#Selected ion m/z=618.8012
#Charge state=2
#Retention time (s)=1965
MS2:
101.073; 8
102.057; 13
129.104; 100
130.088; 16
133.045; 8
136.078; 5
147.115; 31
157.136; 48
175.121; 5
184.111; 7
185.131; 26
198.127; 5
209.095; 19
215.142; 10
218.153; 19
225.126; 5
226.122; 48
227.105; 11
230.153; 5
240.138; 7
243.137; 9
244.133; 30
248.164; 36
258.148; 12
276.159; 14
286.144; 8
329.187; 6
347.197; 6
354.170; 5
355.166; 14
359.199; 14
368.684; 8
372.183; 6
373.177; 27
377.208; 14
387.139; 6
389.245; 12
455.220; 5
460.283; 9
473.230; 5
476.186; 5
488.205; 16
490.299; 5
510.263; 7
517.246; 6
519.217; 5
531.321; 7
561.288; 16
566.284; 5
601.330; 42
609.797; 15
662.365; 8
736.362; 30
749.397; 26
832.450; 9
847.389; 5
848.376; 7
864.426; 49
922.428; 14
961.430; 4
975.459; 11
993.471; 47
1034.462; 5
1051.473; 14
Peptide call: DKEN(+0.98)SMAALEK
P(correct): 0.99
Monoisotopic mass: 1235.5704 Da
Error: +14.1 ppm
Matched intensity: 63%
Bond coverage: 10 of 10
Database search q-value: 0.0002
Protein: Ribosome-binding factor A (rbfA, A0A1D2K5S2)
Location: 59-69
Protein's organism: Brochothrix thermosphacta
Neutral mass: 1235.588 Da
Peak annotations: 102.057 E immonium, 129.104 y1-H2O, 130.088 y1-NH3, 147.115 y1, 157.136 internal AL-CO, 185.131 internal AL, 215.142 internal LE-CO, 225.126 internal LE-H2O, 226.122 b2-H2O, 227.105 b2-NH3, 243.137 internal LE, 244.133 b2, 258.148 y2-H2O, 276.159 y2, 355.166 b3-H2O, 373.177 b3, 389.245 y3, 460.283 y4, 488.205 b4, 531.321 y5, 561.288 y10++, 609.797 prec-H2O++, 662.365 y6, 749.397 y7, 864.426 y8, 975.459 y9-H2O, 993.471 y9

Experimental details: Sample conditions: material: bacterial cells; medium: meat simulation medium; time: exponential growth phase. Enzyme: trypsin. Instrument = Q Exactive HF-X; fragmentation = HCD.